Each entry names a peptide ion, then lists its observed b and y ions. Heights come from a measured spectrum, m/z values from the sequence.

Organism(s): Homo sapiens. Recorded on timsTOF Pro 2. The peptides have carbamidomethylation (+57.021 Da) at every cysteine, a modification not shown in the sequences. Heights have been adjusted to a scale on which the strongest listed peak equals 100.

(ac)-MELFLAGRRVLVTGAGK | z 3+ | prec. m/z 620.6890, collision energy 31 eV
416.185[33%] (b3)
528.835[4%] (y10^2+)
532.309[23%] (y6)
558.803[100%] (b9^2+)
563.253[30%] (b4)
649.407[24%] (y13^2+)
664.879[42%] (b11^2+)
714.413[66%] (b12^2+)
722.941[28%] (y14^2+)
744.461[48%] (y8)
779.483[27%] (y15^2+)
793.448[63%] (b14^2+)
828.966[52%] (b15^2+)
844.004[82%] (y16^2+)
857.477[56%] (b16^2+)

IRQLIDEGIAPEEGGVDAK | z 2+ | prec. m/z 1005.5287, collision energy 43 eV
333.177[84%] (y3)
739.446[44%] (b6)
901.426[30%] (y9)
925.510[100%] (b8)
972.463[31%] (y10)
1038.594[13%] (b9)
1109.631[17%] (b10)

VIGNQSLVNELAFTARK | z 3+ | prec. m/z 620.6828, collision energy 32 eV
213.160[4%] (b2)
270.181[8%] (b3)
303.214[6%] (y2)
311.687[7%] (y5^2+)
347.206[12%] (y6^2+)
374.251[6%] (y3)
384.224[5%] (b4)
403.748[13%] (y7^2+)
468.269[10%] (y8^2+)
475.299[15%] (y4)
512.283[16%] (b5)
525.291[18%] (y9^2+)
574.825[16%] (y10^2+)
599.315[3%] (b6)
622.367[30%] (y5)
631.367[17%] (y11^2+)
674.883[9%] (y12^2+)
693.404[26%] (y6)
712.399[7%] (b7)
738.912[19%] (y13^2+)
795.934[11%] (y14^2+)
806.488[30%] (y7)
811.467[6%] (b8)
824.444[100%] (y15^2+)
880.986[7%] (y16^2+)
925.510[7%] (b9)
935.531[8%] (y8)
1049.574[29%] (y9)
1054.553[8%] (b10)
1148.642[12%] (y10)
1167.637[2%] (b11)
1238.674[3%] (b12)
1261.726[8%] (y11)
1348.758[5%] (y12)

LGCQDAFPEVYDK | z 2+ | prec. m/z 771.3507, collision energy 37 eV
262.140[65%] (y2)
331.143[78%] (b3)
425.203[54%] (y3)
459.202[42%] (b4)
524.271[72%] (y4)
574.229[62%] (b5)
645.266[47%] (b6)
653.314[60%] (y5)
750.367[75%] (y6)
792.334[84%] (b7)
897.435[98%] (y7)
968.472[100%] (y8)
1018.430[12%] (b9)
1083.499[45%] (y9)
1117.498[33%] (b10)
1211.558[46%] (y10)
1428.610[29%] (y12)

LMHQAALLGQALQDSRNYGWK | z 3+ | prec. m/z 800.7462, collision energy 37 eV
382.191[60%] (b3)
383.207[33%] (b7^2+)
390.214[16%] (y3)
439.749[46%] (b8^2+)
455.730[33%] (y7^2+)
510.249[32%] (b4)
513.244[28%] (y8^2+)
553.277[16%] (y4)
567.808[27%] (b11^2+)
577.273[39%] (y9^2+)
581.286[22%] (b5)
624.350[13%] (b12^2+)
633.815[16%] (y10^2+)
652.324[58%] (b6)
669.333[38%] (y11^2+)
688.379[15%] (b13^2+)
733.363[28%] (y12^2+)
761.873[6%] (y13^2+)
765.408[35%] (b7)
789.409[34%] (b15^2+)
818.416[31%] (y14^2+)
867.459[17%] (b16^2+)
874.958[17%] (y15^2+)
878.492[26%] (b8)
910.453[18%] (y7)
910.476[38%] (y16^2+)
924.481[2%] (b17^2+)
935.513[17%] (b9)
945.995[100%] (y17^2+)
1006.013[29%] (b18^2+)
1010.024[52%] (y18^2+)
1025.480[19%] (y8)
1034.523[20%] (b19^2+)
1063.572[20%] (b10)
1078.553[22%] (y19^2+)
1134.609[21%] (b11)
1153.538[31%] (y9)
1247.693[17%] (b12)
1266.623[10%] (y10)
1337.660[5%] (y11)

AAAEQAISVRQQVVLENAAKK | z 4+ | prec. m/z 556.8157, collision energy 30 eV
343.161[51%] (b4)
346.245[47%] (y3)
387.229[27%] (y7^2+)
417.282[45%] (y4)
436.764[38%] (y8^2+)
471.220[39%] (b5)
486.298[40%] (y9^2+)
531.325[75%] (y5)
542.257[11%] (b6)
563.304[43%] (b11^2+)
614.356[32%] (y11^2+)
627.333[33%] (b12^2+)
655.341[27%] (b7)
660.367[22%] (y6)
676.868[44%] (b13^2+)
692.407[100%] (y12^2+)
741.941[39%] (y13^2+)
742.373[9%] (b8)
773.452[34%] (y7)
785.457[45%] (y14^2+)
841.999[37%] (y15^2+)
872.520[27%] (y8)
877.518[36%] (y16^2+)
941.547[60%] (y17^2+)
997.543[27%] (b10)
1006.068[8%] (y18^2+)
1227.706[26%] (y11)

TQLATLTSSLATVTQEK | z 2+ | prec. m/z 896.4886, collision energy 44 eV
230.114[60%] (b2)
276.155[29%] (y2)
343.198[100%] (b3)
404.214[27%] (y3)
414.235[34%] (b4)
505.262[58%] (y4)
515.282[68%] (b5)
604.330[28%] (y5)
628.366[50%] (b6)
705.378[51%] (y6)
729.414[60%] (b7)
776.415[36%] (y7)
816.446[34%] (b8)
889.499[32%] (y8)
903.478[26%] (b9)
976.531[36%] (y9)
1063.563[38%] (y10)
1164.611[29%] (y11)
1277.695[25%] (y12)
1287.715[35%] (b13)
1378.742[41%] (y13)
1449.780[39%] (y14)
1562.864[12%] (y15)

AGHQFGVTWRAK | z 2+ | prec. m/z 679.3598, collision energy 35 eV
266.125[77%] (b3)
394.183[88%] (b4)
541.252[74%] (b5)
598.273[48%] (b6)
661.378[56%] (y5)
697.342[83%] (b7)
817.468[39%] (y7)
964.536[100%] (y8)
1092.595[54%] (y9)
1140.570[64%] (b10)

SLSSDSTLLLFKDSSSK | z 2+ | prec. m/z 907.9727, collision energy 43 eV
577.246[49%] (b6)
651.331[99%] (y6)
791.378[27%] (b8)
798.399[100%] (y7)
1024.567[62%] (y9)
1137.651[83%] (y10)
1407.737[78%] (b13)

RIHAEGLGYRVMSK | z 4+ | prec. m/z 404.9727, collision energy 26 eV
270.192[62%] (b2)
304.169[77%] (b5^2+)
332.680[92%] (b6^2+)
392.213[63%] (y6^2+)
407.251[100%] (b3)
464.254[42%] (y4)
478.288[84%] (b4)
570.298[84%] (y10^2+)
620.355[65%] (y5)
664.353[78%] (b6)
674.346[97%] (y12^2+)
692.369[26%] (b12^2+)
777.437[29%] (b7)
834.458[62%] (b8)
840.440[33%] (y7)

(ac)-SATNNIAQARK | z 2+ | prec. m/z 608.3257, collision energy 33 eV
302.135[50%] (b3)
303.214[35%] (y2)
374.251[33%] (y3)
416.178[29%] (b4)
502.310[48%] (y4)
530.221[47%] (b5)
573.347[100%] (y5)
643.305[12%] (b6)
686.431[39%] (y6)
714.342[42%] (b7)
800.474[29%] (y7)
842.400[23%] (b8)
914.517[45%] (y8)
1015.564[34%] (y9)
1086.601[26%] (y10)

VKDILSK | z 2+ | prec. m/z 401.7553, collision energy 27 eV
234.145[41%] (y2)
343.198[58%] (b3)
347.229[39%] (y3)
456.282[54%] (b4)
460.313[37%] (y4)
575.340[100%] (y5)
656.398[49%] (b6)
703.435[68%] (y6)

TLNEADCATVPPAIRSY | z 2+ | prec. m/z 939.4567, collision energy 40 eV
329.182[27%] (b3)
425.214[35%] (y3)
458.225[33%] (b4)
529.262[6%] (b5)
538.298[24%] (y4)
644.289[6%] (b6)
706.388[36%] (y6)
803.441[100%] (y7)
804.319[21%] (b7)
875.356[21%] (b8)
902.509[23%] (y8)
976.404[24%] (b9)
1003.557[18%] (y9)
1074.594[15%] (y10)
1075.472[21%] (b10)
1172.525[17%] (b11)
1234.625[18%] (y11)
1349.652[16%] (y12)
1420.689[19%] (y13)